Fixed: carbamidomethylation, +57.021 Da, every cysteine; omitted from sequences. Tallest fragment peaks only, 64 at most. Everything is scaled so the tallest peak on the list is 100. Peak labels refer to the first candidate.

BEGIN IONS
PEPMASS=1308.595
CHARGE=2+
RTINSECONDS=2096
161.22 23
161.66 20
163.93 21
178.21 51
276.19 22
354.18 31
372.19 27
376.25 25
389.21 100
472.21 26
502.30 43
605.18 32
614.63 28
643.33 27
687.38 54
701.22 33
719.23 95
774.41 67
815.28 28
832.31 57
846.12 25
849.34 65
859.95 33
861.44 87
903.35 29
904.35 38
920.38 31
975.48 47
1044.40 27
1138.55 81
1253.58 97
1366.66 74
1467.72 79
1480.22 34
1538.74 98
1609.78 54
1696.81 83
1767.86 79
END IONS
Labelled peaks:
ion	m/z
y3	389.21
y4	502.30
y6	687.38
y7	774.41
y8	861.44
y9	975.48
y10	1138.55
y11	1253.58
y12	1366.66
y13	1467.72
y14	1538.74
y15	1609.78
y16	1696.81
y17	1767.86
b8	849.34
b9	920.38
y3-17	372.19
b6-17	605.18
b7-17	719.23
b8-17	832.31
b9-17	903.35
Candidate peptides:
- GDDYGNNIASAATLDYNSSGQINQK (prob. 99%)
Formula: C108H166N32O44
Calculated monoisotopic mass: 2615.1736 Da
Matched intensity: 74%
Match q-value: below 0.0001
Source protein: Predicted carbohydrate binding protein (Fjoh_4174, A5FC88)
Residues: 361-385
Species: Flavobacterium johnsoniae
Measured neutral mass: 2615.175 Da

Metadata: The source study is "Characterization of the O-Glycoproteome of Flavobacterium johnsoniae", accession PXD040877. The sample derives from Flavobacterium johnsoniae UW101. Sample conditions: strain: UW101; extract: SDS-PAGE gel bands, trypsin digest. The proteins underwent trypsin digestion. Recorded on Orbitrap Fusion Lumos.